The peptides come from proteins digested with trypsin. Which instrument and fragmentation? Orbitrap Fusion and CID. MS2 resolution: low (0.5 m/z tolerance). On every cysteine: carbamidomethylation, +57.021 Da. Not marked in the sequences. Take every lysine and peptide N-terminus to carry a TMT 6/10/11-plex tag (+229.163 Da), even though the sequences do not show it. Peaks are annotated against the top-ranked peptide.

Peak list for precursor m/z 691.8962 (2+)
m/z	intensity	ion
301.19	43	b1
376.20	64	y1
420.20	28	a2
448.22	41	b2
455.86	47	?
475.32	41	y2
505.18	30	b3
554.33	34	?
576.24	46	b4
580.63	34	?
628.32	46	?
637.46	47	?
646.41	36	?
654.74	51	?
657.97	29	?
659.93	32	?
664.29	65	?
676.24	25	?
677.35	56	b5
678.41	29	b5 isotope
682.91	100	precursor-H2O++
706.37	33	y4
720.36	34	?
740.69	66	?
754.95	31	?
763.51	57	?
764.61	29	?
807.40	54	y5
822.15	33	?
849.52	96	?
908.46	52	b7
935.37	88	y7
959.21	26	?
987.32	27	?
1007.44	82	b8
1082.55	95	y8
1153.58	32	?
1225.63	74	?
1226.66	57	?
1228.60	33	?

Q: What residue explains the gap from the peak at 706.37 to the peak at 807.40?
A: Observed 101.03, residue mass 101.05, matched to threonine (T).

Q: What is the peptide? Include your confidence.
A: AFGATCAVK, probability 99%

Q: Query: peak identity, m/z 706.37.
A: What appears at m/z 706.37 is y4, namely the last 4 residues (CAVK), charge 1+.

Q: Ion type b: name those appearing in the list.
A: b1, b2, b3, b4, b5, b7 and b8.